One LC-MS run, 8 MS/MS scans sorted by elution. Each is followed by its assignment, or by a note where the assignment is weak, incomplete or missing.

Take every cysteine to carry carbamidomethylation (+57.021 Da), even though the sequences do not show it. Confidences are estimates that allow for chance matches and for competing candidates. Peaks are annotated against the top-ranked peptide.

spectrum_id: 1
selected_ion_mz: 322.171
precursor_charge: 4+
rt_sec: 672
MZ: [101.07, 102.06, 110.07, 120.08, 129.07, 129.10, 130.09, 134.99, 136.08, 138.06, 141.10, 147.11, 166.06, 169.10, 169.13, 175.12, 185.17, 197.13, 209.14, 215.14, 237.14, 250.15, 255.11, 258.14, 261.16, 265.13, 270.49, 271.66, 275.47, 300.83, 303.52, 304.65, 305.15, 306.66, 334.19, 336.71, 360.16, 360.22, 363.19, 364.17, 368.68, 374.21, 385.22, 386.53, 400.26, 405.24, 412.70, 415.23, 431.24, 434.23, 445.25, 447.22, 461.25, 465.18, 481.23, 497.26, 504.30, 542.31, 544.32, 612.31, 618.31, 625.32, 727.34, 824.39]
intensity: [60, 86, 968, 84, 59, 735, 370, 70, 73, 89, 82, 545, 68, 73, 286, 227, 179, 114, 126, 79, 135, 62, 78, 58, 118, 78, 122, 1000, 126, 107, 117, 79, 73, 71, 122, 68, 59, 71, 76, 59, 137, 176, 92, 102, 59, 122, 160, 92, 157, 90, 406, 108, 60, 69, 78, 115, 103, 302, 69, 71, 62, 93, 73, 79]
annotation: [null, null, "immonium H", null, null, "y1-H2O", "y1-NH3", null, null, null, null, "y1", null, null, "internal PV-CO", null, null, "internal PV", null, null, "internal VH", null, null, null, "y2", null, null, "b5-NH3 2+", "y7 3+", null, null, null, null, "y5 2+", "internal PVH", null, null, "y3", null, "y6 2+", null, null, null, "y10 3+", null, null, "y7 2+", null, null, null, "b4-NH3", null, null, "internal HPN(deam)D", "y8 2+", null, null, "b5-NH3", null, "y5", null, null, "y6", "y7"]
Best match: KPVHPN(deam)DHVNK
Estimated confidence: 99%
Mods: deamidation on N6 | Molecular formula: C56H88N18O17 | Protein: Fumarate hydratase, mitochondrial (Fh, P97807) | Measured neutral mass: 1284.655 Da

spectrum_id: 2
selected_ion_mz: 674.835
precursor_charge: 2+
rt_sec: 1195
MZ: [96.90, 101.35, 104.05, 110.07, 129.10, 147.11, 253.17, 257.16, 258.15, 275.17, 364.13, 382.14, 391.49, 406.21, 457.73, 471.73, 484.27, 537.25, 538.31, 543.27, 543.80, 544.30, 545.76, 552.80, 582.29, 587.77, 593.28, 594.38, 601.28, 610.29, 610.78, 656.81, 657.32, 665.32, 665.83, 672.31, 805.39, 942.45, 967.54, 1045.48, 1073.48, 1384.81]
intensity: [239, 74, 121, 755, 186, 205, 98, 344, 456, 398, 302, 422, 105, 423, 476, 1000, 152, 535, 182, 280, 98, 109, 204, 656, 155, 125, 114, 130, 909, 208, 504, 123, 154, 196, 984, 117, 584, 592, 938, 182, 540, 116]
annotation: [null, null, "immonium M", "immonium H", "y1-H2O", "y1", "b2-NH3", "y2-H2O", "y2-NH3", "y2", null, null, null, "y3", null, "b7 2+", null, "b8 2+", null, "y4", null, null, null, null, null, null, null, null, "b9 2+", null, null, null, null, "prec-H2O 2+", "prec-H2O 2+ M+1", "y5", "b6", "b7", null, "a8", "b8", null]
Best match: IRNYEEHMQK picked at isotope +1
Estimated confidence: 90%
Mods: none | Molecular formula: C57H90N18O18S | Protein: Small ribosomal subunit protein uS15m (Mrps15, Q9DC71) | Measured neutral mass: 1347.655 Da (M+1 peak)

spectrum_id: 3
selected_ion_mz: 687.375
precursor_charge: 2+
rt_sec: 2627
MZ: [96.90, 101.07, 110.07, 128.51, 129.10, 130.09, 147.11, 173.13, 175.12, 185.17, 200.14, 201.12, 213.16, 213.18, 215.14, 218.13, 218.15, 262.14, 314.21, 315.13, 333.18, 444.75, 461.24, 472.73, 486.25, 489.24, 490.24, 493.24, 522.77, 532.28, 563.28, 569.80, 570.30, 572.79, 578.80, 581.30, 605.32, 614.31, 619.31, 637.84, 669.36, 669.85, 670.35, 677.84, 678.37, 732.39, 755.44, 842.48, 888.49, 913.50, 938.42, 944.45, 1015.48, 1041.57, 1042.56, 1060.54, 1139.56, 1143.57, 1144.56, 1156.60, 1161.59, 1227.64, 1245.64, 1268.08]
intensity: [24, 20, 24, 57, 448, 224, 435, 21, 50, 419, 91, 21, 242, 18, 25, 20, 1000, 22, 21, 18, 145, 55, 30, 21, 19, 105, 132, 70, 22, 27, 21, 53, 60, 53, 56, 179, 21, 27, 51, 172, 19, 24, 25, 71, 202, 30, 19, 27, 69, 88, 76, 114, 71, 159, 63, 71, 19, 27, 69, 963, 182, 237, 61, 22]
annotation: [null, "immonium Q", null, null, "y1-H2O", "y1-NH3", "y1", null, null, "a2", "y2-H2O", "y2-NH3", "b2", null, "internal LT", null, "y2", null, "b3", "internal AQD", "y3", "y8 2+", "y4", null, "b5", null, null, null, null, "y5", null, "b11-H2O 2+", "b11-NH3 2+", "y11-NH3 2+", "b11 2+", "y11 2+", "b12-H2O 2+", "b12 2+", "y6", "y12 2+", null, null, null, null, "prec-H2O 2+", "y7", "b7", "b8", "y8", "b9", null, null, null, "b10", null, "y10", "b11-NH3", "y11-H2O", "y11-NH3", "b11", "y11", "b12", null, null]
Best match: VLTGDRISAQDAK
Estimated confidence: 99%
Mods: none | Molecular formula: C57H100N18O21 | Protein: Enoyl-CoA hydratase, mitochondrial (Echs1, Q8BH95) | Measured neutral mass: 1372.735 Da

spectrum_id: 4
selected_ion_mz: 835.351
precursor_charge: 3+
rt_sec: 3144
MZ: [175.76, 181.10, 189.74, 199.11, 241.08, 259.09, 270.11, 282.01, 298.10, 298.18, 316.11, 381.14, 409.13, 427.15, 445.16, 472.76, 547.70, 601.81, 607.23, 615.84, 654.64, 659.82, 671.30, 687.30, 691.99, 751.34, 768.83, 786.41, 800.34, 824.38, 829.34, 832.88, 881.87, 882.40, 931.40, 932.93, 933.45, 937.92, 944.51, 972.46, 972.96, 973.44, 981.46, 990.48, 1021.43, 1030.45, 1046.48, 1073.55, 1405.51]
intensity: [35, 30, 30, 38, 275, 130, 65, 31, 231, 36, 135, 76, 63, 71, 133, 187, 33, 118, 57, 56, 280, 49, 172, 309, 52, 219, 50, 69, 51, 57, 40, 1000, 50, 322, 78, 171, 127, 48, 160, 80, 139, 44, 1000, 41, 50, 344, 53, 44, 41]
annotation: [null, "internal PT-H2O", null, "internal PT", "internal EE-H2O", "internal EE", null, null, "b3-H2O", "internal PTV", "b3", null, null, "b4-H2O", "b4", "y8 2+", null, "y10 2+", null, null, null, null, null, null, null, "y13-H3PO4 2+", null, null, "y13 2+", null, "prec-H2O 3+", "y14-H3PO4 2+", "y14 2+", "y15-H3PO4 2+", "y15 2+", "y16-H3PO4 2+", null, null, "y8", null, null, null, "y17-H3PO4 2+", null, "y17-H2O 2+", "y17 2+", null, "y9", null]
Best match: EGEEPTVYS(ph)DDEEPKDETARK
Estimated confidence: 85%
Mods: phosphorylation on S9 | Molecular formula: C100H155N26O47P | Protein: Membrane-associated progesterone receptor component 1 (Pgrmc1, O55022) | Measured neutral mass: 2503.031 Da

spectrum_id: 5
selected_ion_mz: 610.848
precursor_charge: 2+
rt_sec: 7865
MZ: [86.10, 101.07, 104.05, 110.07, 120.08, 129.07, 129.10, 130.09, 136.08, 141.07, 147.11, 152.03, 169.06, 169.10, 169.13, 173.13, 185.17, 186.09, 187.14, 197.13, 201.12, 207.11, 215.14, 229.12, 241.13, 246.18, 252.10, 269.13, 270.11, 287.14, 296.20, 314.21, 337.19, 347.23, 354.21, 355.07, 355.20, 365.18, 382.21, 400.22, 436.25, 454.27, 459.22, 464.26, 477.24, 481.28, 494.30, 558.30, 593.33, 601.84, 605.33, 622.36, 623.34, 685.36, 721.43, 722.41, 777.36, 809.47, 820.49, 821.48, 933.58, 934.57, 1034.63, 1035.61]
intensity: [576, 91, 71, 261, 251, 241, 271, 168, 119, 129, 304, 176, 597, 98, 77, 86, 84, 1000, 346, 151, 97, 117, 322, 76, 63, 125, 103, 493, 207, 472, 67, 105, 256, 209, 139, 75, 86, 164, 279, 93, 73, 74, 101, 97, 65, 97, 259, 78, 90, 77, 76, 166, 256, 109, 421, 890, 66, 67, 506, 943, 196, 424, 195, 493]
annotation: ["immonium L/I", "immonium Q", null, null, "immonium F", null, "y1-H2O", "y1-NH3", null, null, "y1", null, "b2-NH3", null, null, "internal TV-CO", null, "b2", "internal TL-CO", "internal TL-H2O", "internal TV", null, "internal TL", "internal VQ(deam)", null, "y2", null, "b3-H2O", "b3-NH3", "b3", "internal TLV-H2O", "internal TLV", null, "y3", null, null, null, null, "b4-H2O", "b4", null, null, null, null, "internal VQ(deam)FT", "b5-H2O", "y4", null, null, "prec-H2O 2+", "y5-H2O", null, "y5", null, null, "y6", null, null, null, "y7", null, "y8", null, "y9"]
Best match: GQTLVVQ(deam)FTVK
Estimated confidence: 95%
Mods: deamidation on Q7 | Molecular formula: C56H93N13O17 | Protein: Calreticulin (Calr, P14211) | Measured neutral mass: 1219.681 Da

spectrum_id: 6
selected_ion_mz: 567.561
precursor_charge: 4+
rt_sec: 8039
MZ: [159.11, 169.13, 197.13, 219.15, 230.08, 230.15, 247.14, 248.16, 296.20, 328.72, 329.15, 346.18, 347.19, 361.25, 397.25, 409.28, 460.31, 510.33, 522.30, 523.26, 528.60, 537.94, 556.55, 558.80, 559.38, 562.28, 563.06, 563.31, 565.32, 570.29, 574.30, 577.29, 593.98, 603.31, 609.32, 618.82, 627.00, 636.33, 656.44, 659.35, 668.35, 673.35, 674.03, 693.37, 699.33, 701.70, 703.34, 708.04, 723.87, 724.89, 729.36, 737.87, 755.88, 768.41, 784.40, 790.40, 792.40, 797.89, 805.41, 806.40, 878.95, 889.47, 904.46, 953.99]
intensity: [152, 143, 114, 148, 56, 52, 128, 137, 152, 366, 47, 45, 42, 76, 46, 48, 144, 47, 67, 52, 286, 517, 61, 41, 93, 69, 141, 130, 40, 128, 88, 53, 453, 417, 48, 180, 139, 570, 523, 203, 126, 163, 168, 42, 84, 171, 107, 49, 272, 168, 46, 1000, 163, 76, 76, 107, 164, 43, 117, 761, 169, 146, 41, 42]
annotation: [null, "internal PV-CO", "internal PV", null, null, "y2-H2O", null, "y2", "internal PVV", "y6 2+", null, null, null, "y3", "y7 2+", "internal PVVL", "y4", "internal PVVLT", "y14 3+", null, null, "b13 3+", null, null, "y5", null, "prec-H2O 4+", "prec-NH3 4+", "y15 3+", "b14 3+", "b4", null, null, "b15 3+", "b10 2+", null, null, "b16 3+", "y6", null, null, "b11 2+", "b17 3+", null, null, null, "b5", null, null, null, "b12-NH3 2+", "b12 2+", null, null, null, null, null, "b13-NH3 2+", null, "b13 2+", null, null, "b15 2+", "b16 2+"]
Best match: (fo)-RFLEEATRVSQEHPVVLTK
Estimated confidence: 70%
Measured neutral mass: 2266.215 Da

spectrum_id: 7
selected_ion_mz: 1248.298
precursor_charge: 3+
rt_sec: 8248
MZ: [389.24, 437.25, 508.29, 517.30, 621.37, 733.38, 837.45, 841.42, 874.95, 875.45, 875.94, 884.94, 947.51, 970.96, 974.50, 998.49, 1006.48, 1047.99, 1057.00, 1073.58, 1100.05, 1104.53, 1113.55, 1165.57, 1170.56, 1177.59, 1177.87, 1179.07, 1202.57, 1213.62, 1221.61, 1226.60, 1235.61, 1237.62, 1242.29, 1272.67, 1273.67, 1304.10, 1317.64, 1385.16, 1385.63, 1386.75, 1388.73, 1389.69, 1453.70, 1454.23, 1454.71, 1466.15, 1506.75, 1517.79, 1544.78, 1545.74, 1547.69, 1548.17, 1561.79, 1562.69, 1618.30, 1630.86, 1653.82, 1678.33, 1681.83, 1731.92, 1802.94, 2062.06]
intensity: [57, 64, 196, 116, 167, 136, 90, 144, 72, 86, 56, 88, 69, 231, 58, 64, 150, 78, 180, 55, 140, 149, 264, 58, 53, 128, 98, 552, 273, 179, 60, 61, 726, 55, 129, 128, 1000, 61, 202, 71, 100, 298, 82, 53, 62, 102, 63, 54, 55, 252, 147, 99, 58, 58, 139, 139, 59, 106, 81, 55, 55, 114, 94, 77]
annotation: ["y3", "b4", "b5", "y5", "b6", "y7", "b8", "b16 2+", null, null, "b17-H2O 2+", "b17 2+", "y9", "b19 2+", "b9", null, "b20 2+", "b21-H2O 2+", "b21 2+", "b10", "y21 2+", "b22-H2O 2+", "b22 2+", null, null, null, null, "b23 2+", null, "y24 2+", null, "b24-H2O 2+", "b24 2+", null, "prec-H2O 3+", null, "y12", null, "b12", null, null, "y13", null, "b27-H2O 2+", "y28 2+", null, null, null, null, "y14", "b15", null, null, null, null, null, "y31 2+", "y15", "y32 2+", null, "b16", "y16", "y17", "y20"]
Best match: VISHAISEHVEDAGVHSGDATLMLPTQTISQ(deam)GAIEK
Estimated confidence: 95%
Mods: deamidation on Q31 | Molecular formula: C160H260N44O57S | Protein: Carbamoyl-phosphate synthase [ammonia], mitochondrial (Cps1, Q8C196) | Measured neutral mass: 3741.872 Da

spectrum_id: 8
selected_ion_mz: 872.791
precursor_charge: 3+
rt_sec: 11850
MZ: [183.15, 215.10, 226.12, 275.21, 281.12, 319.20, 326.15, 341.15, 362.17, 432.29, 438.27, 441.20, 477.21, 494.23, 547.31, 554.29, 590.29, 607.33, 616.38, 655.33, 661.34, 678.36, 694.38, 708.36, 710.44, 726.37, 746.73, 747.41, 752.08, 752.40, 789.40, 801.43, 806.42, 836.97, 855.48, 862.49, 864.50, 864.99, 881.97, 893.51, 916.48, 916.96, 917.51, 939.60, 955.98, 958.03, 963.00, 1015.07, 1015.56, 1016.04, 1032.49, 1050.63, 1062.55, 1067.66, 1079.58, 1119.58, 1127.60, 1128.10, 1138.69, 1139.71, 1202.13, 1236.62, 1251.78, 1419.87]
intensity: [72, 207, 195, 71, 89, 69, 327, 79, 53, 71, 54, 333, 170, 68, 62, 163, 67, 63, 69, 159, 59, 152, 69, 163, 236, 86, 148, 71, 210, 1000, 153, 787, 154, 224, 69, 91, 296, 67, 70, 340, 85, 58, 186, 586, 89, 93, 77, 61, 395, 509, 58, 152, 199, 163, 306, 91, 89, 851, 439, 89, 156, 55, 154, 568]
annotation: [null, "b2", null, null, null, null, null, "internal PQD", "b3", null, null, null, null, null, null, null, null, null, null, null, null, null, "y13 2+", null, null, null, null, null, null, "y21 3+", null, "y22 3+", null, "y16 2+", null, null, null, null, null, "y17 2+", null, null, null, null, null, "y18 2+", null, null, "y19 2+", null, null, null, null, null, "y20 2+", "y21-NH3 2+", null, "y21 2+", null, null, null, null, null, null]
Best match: VDFPQDQ(deam)LATLTGRIQEAGTEVVK
Estimated confidence: 85%
Mods: deamidation on Q7 | Molecular formula: C114H186N30O40 | Protein: Malate dehydrogenase, mitochondrial (Mdh2, P08249) | Measured neutral mass: 2615.351 Da

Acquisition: The sample originates from Mus musculus. Conditions of this sample: material: primary hepatocytes; genotype: liver-specific Cluh knockout. Proteolysis: trypsin. Peptides were fragmented with HCD and the spectra were recorded on Q Exactive.